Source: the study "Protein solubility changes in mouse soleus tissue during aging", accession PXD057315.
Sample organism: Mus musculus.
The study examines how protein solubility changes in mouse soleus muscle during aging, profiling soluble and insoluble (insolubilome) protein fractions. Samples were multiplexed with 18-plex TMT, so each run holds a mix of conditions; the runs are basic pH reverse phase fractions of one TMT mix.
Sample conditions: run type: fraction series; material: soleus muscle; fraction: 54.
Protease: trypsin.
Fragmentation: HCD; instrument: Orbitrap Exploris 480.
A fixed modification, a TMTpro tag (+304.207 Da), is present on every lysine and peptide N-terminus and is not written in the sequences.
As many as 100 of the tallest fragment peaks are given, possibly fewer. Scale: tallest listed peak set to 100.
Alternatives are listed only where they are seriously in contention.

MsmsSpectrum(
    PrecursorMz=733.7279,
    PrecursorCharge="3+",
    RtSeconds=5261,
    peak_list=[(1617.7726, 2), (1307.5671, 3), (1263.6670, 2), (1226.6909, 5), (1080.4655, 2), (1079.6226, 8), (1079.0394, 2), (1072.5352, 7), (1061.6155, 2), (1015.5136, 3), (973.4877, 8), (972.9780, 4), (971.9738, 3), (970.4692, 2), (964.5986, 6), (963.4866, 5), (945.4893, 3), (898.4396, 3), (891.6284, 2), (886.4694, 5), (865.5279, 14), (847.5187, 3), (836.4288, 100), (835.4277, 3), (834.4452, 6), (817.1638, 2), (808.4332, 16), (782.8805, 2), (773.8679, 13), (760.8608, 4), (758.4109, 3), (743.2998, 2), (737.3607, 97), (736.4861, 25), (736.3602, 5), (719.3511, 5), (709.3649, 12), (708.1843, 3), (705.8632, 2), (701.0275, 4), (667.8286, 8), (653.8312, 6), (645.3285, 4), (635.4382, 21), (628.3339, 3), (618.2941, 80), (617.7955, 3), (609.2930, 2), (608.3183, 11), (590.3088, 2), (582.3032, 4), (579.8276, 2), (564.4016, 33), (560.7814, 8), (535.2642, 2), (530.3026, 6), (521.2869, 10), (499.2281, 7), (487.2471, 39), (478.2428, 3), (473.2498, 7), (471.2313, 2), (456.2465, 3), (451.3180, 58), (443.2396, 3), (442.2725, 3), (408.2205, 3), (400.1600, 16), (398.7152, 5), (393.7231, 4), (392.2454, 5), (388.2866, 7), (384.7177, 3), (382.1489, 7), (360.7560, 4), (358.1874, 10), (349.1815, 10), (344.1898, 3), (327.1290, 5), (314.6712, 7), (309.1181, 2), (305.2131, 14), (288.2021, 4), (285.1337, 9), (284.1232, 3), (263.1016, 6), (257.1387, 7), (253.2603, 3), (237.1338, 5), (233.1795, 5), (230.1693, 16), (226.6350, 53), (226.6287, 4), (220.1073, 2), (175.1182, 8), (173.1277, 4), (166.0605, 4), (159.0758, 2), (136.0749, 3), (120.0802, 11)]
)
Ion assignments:
imm F	120.0802
internal VH	237.1338
internal HF-CO	257.1387
internal FD	263.1016
internal HF	285.1337
tag ion	305.2131
b1	392.2454
internal HFD	400.1600
y1	451.3180
b6-H2O++	478.2428
b6++	487.2471
internal VHFD	499.2281
b2	521.2869
b7++	560.7814
y2	564.4016
b3-H2O	590.3088
b3	608.3183
b8-H2O++	609.2930
b8++	618.2941
y3	635.4382
b9++	667.8286
a4	709.3649
b4-H2O	719.3511
y4	736.4861
b4	737.3607
b11-H2O++	773.8679
b11++	782.8805
a5	808.4332
b5	836.4288
y5-H2O	847.5187
y5	865.5279
a6	945.4893
y6	964.5986
b6	973.4877
y7-H2O	1061.6155
y7	1079.6226
y8	1226.6909
b12-H2O	1617.7726
Assignment: SESEVHFDVETAIK
Posterior probability: 0.99
Other candidates: -
PTMs: only the fixed ones
Formula: C85[13C]14H157N19[15N]4O32
Precursor error: -4.4 ppm
Bond coverage: 13 of 13
Protein's organism: Mus musculus
Observed mass: 2198.162 Da
Order not fixed by the main ion series: none